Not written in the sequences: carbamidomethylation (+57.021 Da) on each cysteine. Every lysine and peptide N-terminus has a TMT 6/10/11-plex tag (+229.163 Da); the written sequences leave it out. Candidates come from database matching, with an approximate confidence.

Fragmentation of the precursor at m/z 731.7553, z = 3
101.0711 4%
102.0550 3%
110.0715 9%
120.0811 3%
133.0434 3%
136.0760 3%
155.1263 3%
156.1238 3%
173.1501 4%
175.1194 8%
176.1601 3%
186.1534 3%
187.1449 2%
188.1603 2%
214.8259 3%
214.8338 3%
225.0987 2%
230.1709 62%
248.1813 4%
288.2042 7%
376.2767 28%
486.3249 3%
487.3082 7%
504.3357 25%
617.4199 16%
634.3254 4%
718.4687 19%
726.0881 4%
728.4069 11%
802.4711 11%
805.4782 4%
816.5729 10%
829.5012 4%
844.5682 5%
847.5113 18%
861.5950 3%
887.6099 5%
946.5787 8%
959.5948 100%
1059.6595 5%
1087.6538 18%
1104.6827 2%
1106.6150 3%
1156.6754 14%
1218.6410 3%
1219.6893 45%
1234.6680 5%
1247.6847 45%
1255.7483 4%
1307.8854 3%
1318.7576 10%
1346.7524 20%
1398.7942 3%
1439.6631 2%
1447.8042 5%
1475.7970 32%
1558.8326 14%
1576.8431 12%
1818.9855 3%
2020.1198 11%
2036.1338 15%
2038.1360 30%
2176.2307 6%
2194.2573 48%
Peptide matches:
#1 GKSLDQCVETLQK | 0.99
Mods: only the fixed ones
Elemental formula: C86[13C]12H168N21[15N]3O29S
Theoretical neutral mass: 2192.2443 Da
Precursor error: -0.1 ppm
Explained intensity: 69%
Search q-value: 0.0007
Measured neutral mass: 2192.244 Da
Residues whose order the peaks leave open: G1-L4
Interpreted peaks: 101.0711 Q immonium | 102.0550 E immonium | 133.0434 C(cam) immonium | 230.1709 intact tag | 376.2767 y1 | 486.3249 y2-H2O | 487.3082 y2-NH3 | 504.3357 y2 | 617.4199 y3 | 718.4687 y4 | 726.0881 parent-NH3^3+ | 816.5729 a4 | 829.5012 y5-H2O | 844.5682 b4 | 847.5113 y5 | 946.5787 y6 | 959.5948 b5 | 1059.6595 a6 | 1087.6538 b6 | 1106.6150 y7 | 1219.6893 a7 | 1234.6680 y8 | 1247.6847 b7 | 1318.7576 a8 | 1346.7524 b8 | 1447.8042 a9 | 1475.7970 b9 | 1558.8326 b10-H2O | 1576.8431 b10

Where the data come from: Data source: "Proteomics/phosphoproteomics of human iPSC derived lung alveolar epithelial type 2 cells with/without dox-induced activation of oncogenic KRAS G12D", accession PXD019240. Origin (species): Homo sapiens. Conditions of this sample: strain: iPSC line with NKX2-1 GFP and SFTPC tdTomato reporters; material: iPSC-derived alveolar epithelial type 2 cells; genotype: doxycycline-inducible KRAS G12D in AAVS1; extract: whole proteome; tmt mix: doxycycline vs vehicle. Proteolysis: trypsin. The mass spectrometer was Q Exactive HF-X. Fragment m/z values are singly charged equivalents where a charge could be assigned, and as recorded otherwise.